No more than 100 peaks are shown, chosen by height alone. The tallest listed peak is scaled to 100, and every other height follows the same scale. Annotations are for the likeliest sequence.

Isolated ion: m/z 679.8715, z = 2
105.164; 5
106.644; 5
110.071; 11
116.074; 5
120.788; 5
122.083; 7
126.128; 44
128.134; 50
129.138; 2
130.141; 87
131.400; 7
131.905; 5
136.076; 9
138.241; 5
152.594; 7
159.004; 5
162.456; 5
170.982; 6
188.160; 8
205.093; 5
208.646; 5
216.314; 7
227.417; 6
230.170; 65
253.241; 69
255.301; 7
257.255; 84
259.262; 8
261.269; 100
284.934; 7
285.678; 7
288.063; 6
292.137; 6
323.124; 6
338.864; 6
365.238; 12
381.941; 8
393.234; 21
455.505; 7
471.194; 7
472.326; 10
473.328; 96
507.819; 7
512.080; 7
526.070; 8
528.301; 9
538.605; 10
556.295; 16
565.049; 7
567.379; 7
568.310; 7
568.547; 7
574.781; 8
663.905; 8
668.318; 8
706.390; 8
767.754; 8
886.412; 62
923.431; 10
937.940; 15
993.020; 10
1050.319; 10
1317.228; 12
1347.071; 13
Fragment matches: 473.328 is y2 +PK[TMT6plex], 393.234 is b1 +[TMT6plex]-Y, 556.295 is b2 +Y, 886.412 is b6, 365.238 is a1, 528.301 is a2, 136.076 is Imm-Y, 230.170 is intact tag, 126.128 is tag reporter, 128.134 is tag reporter, 129.138 is tag reporter, 130.141 is tag reporter
Best candidate: [TMT6plex]-YYASGDPK[TMT6plex] 80%; else other 20%

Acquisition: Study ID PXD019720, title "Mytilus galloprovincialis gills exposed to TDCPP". Source organism: Mytilus galloprovincialis. Conditions of this sample: run type: fraction series; material: gills; mixed conditions: control, solvent control (acetone) and TDCPP 10 µg/L at 7 and 28 days; extract: high pH reversed-phase peptide fraction; fraction: fraction 7. The peptides result from digestion with trypsin. Source instrument: LTQ Orbitrap Elite.